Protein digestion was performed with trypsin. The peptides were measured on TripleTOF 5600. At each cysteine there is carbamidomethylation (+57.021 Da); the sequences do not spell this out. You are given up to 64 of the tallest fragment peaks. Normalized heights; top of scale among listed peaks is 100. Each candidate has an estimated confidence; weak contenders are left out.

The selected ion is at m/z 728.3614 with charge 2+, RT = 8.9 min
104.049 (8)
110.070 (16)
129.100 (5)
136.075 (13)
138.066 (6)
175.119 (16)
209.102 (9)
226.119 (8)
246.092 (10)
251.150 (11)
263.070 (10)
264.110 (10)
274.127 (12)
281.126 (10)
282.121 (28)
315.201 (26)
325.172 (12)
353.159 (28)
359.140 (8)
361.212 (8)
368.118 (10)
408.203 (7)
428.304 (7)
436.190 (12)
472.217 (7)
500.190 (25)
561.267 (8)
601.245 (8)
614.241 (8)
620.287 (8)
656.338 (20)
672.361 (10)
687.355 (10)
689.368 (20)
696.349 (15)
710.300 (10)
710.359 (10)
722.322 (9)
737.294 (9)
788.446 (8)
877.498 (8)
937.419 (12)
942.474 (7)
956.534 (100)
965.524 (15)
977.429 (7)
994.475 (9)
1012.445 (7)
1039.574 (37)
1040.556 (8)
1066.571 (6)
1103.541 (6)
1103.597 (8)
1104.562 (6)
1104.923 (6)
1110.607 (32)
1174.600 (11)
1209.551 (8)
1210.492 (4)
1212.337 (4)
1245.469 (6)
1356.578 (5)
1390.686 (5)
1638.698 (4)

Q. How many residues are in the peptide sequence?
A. 14 residues.

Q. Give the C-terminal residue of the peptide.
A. R, arginine.

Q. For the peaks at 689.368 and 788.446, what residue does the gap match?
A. The peaks are 99.078 apart, matching valine (V) with residue mass 99.068.

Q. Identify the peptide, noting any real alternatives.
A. {"SGHAM(+15.99)PAVGLGTWR": "99%"}

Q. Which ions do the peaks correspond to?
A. 110.070 H immonium, 175.119 y1, 264.110 b3-H2O, 282.121 b3, 353.159 b4, 500.190 b5, 656.338 y12 2+, 689.368 y6, 788.446 y7, 956.534 y9, 994.475 b11, 1039.574 y10-CH4SO, 1110.607 y11-CH4SO, 1174.600 y11